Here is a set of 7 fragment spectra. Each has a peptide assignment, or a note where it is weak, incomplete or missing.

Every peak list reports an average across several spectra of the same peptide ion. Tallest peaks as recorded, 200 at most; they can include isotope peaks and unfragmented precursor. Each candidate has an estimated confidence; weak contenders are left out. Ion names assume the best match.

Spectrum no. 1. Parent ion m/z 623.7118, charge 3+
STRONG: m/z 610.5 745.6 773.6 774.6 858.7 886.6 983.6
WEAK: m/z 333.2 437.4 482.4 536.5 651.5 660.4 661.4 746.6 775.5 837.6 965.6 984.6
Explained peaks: b6 or y7 at 773.6, y9 or b8 at 983.6, b5 at 610.5, y8 or b7 at 886.6, a6 at 745.6, a7 at 858.7, y6 at 660.4, b4 at 482.4, y3 at 333.2, y6 M+1 at 661.4
Hits:
#1 RLVLQYIPLILVN[+0.9840]GEK [probable, 90%]
Molecular formula: C88H149N21O23; Residues the ladder does not order: R1-L4, Y6-I10, L11-N13, G14-K16

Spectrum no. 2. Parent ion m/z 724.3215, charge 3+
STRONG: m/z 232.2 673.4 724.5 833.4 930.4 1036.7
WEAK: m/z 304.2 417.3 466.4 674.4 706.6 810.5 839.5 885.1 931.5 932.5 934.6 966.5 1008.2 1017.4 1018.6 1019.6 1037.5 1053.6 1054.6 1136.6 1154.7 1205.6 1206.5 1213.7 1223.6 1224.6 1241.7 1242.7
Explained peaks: y7 at 930.4, y2 at 232.2, y17²⁺ at 1036.7, y5 at 673.4, y6 at 833.4, y7 M+1 at 931.5, y15²⁺ at 934.6, y14²⁺ at 885.1, y10 at 1205.6, y16²⁺ at 1008.2, b8 at 966.5, b3 at 304.2, b11 at 1241.7, y8 at 1017.4, y5 M+1 at 674.4, b11-H2O at 1223.6, a11 at 1213.7, b11 M+1 at 1242.7, b9 at 1053.6, b10 at 1154.7, b10-H2O at 1136.6, y10 M+1 at 1206.5, b9 M+1 at 1054.6
Hits:
#1 VGFVYREN[+0.9840]STSPC[+57.0215]YYDGR [confident, 99%]
Molecular formula: C95H135N25O32S; Protein match: Ribulose bisphosphate carboxylase small subunit, chloroplastic (RBCS, P05348); Residues the ladder does not order: Y5-N8, Y14-D16, G17-R18

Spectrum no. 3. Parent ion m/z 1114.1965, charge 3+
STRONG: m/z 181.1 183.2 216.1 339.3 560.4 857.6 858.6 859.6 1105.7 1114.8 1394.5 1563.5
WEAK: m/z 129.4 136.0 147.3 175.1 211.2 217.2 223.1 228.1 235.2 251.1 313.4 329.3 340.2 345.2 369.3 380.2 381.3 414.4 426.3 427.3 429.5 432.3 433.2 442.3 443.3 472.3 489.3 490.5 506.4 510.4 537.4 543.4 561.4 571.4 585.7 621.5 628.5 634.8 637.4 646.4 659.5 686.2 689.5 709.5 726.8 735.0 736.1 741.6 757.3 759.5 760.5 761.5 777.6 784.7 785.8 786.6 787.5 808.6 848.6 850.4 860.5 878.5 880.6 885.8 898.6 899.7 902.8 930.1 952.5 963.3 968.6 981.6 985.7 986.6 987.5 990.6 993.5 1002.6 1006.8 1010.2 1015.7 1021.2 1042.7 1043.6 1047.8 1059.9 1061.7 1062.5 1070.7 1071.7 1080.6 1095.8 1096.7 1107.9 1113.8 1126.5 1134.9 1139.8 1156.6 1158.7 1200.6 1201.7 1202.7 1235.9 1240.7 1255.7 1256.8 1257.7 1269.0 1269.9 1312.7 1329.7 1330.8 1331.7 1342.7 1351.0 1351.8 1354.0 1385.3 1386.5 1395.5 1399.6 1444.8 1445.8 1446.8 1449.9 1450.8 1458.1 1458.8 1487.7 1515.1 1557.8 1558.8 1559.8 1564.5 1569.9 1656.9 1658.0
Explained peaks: y9 at 857.6, y9 M+1 at 858.6, y27²⁺ at 1394.5, y30²⁺ at 1563.5, b2 at 216.1, y6 at 560.4, y10 at 985.7, y14 at 1445.8, y5 at 489.3, y12 at 1201.7, y1 at 175.1, y26²⁺ at 1351.0, y10-NH3 at 968.6, b4 at 426.3, y8 at 760.5, y10 M+1 at 986.6, y22²⁺ at 1139.8, b5-NH3 at 537.4, y6-NH3 at 543.4, y20²⁺ at 1047.8, y7 at 689.5, y9²⁺ at 429.5, y29²⁺ at 1515.1, y24²⁺ at 1240.7, b20²⁺ at 1070.7, y13-H2O at 1312.7, b3 at 313.4, b7-NH3 at 787.5, y5-NH3 at 472.3, y12 M+1 at 1202.7, y14 M+1 at 1446.8
Hits:
#1 SQPLQSYGMASPHAIDVIDESQ[+0.9840]QPAEASGLGR [possible, 50%]
#2 SQPLQSYGMASPHAIDVIDESQQ[+0.9840]PAEASGLGR [unlikely, 30%]
#3 SQPLQ[+0.9840]SYGMASPHAIDVIDESQQPAEASGLGR [unlikely, 15%]

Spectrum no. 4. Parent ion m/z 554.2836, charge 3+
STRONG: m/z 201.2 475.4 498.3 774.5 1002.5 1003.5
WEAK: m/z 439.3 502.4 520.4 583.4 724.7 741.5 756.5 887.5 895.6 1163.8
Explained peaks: b8 at 1002.5, y5 at 475.4, b8 M+1 at 1003.5, b4 at 498.3, y8 at 774.5, b7 at 887.5, a5 at 583.4, y11 at 1163.8, y8-H2O at 756.5
Hits:
#1 SC[+57.0215]IHLEFDIAGTGLK [probable, 90%]
Molecular formula: C73H117N19O23S; Residues the ladder does not order: S1-H4, L5-F7, I9-A10, G11-K15

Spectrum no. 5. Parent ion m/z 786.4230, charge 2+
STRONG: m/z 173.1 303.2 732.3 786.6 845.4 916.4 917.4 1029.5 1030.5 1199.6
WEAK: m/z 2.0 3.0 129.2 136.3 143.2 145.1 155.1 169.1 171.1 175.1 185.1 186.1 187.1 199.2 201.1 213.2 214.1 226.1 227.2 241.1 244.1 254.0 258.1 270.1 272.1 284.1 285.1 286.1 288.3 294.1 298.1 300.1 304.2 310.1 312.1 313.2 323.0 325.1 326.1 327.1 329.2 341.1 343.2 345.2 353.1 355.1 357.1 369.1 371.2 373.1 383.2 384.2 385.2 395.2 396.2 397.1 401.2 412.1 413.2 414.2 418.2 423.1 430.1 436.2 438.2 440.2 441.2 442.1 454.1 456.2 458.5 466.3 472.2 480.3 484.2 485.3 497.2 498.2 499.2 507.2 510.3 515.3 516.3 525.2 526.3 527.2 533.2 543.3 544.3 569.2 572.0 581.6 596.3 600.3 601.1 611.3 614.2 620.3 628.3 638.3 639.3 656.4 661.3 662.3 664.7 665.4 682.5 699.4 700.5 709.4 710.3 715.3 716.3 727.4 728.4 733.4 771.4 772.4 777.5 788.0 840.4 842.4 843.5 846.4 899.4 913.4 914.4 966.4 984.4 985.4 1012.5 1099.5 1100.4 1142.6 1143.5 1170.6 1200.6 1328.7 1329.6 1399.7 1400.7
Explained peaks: y8 at 916.4, y9 at 1029.5, y6 at 732.3, y2 at 303.2, y7 at 845.4, y11 at 1199.6, b2 at 173.1, y8 M+1 at 917.4, y9 M+1 at 1030.5, b3 at 244.1, b6-H2O at 525.2, y1 at 175.1, y11 M+1 at 1200.6, y13²⁺ at 700.5, y5 at 661.3, b6 at 543.3, y7 M+1 at 846.4, y6 M+1 at 733.4, a2 at 145.1, y3 at 418.2, y10 at 1142.6, b5-H2O at 412.1, b8 at 727.4, y12 at 1328.7, b7-H2O at 638.3, b7 at 656.4, b5 at 430.1, b4-H2O at 355.1, b8-H2O at 709.4, y10 M+1 at 1143.5, b4 at 373.1, y13 at 1399.7, precursor-H2O²⁺ at 777.5, y4 at 533.2, a7 at 628.3, y13 M+1 at 1400.7, y6-NH3 at 715.3, y12 M+1 at 1329.6, b3-H2O at 226.1, b7-H2O M+1 at 639.3, b8 M+1 at 728.4, b6-H2O M+1 at 526.3, b6 M+1 at 544.3, y2-NH3 at 286.1, y5 M+1 at 662.3, b9 at 840.4, a4 at 345.2, b8-H2O M+1 at 710.3, y3-NH3 at 401.2, b2-H2O at 155.1, y9-NH3 at 1012.5
Hits:
#1 TAAEGLLAIAQDDKR [confident, 99%]
Molecular formula: C66H114N20O24; Protein match: Elongation factor Ts, mitochondrial (EFTS, B4FHF0); Residues the ladder does not order: T1-A2

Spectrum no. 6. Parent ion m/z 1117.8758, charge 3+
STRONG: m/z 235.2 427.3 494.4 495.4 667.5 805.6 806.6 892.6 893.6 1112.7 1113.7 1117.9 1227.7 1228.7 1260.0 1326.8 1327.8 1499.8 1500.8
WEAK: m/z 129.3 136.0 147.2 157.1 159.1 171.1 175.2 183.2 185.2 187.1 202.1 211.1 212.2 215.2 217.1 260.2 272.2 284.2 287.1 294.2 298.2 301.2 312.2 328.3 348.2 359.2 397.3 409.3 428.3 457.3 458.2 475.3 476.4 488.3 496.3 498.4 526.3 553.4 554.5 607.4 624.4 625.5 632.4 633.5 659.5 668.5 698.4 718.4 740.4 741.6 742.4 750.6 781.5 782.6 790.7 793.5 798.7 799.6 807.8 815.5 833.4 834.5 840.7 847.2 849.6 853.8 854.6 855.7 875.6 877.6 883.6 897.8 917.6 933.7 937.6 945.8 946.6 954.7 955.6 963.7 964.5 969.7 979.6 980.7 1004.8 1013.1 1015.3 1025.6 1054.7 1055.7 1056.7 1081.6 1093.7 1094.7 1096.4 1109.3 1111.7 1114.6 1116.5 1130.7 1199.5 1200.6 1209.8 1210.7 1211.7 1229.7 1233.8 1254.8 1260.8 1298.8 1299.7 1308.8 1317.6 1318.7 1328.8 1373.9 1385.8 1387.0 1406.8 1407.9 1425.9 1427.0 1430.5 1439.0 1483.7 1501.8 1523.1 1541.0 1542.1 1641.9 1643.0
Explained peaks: y4 at 494.4, y11 at 1227.7, y10 at 1112.7, y7 at 805.6, y12 at 1326.8, y11 M+1 at 1228.7, y12 M+1 at 1327.8, y8 at 892.6, y10 M+1 at 1113.7, y4 M+1 at 495.4, y8 M+1 at 893.6, y7 M+1 at 806.6, b12 at 1199.5, b2 at 202.1, y3 at 397.3, y9 at 1055.7, y13 at 1425.9, b12 M+1 at 1200.6, b3-NH3 at 272.2, b5 at 475.3, y2 at 260.2, b2-NH3 at 185.2, b9 at 833.4, y15 at 1641.9, y5 at 607.4, b14-NH3 at 1483.7, b8 at 718.4, y15 M+1 at 1643.0, y14 at 1541.0, y14 M+1 at 1542.1, b5-H2O at 457.3, W immonium at 159.1, y13 M+1 at 1427.0, y1 at 147.2, b13 at 1385.8, b4-H2O at 328.3
Hits:
#1 SNSGEGGEDPIRWN[+0.9840]PLTDVVDGYSPTLPHLK [confident, 99%]
Molecular formula: C147H223N39O51; Protein match: Ferredoxin-dependent glutamate synthase, chloroplastic (GLSF, P23225); Residues the ladder does not order: S1-N2, S3-E5, G6-E8, P10-R12, N14-L16, P25-T26

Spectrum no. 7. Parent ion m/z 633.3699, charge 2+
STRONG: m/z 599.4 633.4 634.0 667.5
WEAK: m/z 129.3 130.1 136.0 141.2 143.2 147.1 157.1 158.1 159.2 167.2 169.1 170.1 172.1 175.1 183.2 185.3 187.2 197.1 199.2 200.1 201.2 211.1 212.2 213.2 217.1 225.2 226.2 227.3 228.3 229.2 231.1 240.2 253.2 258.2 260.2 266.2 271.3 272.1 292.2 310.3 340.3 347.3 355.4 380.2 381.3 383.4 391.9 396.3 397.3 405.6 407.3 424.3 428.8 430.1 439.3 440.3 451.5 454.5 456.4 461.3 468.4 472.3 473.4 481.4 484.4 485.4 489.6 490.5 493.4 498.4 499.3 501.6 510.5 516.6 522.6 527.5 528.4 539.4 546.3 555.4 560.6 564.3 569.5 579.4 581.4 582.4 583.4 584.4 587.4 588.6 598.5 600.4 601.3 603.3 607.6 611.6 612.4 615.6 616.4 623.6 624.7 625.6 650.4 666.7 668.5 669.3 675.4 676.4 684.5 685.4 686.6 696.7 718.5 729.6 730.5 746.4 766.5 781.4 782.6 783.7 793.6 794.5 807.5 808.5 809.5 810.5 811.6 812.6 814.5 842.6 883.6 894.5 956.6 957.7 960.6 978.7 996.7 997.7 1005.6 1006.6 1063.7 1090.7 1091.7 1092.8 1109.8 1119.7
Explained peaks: y6 at 667.5, b5 at 599.4, precursor-H2O²⁺ at 624.7, y6 M+1 at 668.5, y1 at 175.1, b5 M+1 at 600.4, b7 at 810.5, b5-NH3 at 582.4, a1 at 129.3, y10 at 1109.8, y4-NH3 at 439.3, b7 M+1 at 811.6, y6-NH3 at 650.4, b5-NH3 M+1 at 583.4, b4 at 484.4, y9 at 996.7, y2-NH3 at 271.3, b2-NH3 at 253.2, y8 at 883.6, b3 at 383.4, y9 M+1 at 997.7
Hits:
#1 RLLTDPNPALR [confident, 99%]
Molecular formula: C55H96N18O16; Residues the ladder does not order: P6-N7, P8-L10

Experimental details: Source species: Zea mays. The fragmentation method was HCD. Fragments were measured at unit resolution, so match them within 0.5 m/z.